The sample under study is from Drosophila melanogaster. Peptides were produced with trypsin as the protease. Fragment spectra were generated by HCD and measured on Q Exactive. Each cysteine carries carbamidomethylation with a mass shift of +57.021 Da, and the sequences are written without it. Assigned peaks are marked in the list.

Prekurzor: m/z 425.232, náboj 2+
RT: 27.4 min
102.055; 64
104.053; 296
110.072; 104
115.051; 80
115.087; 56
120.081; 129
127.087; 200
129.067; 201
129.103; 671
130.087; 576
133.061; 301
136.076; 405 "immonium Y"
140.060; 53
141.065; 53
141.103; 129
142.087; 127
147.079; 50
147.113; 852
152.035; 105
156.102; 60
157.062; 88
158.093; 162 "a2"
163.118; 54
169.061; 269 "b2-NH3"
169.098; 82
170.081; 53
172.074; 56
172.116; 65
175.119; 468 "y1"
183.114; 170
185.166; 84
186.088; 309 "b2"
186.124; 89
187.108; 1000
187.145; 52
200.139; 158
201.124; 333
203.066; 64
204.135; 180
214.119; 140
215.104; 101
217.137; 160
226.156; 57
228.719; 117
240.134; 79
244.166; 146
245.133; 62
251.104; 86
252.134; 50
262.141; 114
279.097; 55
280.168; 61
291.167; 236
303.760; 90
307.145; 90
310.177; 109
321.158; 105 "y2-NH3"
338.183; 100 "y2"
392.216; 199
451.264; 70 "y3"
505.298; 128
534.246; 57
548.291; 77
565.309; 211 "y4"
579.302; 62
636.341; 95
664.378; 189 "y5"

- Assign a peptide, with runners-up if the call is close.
  GQVNIYR, 0.98
Likely interfering peptide: DVMLTSGK, charge 2, m/z 425.72; its peaks: 147.113: y1 | 204.135: y2 | 215.104: b2 | 291.167: y3 | 392.216: y4 | 505.298: y5 | 636.341: y6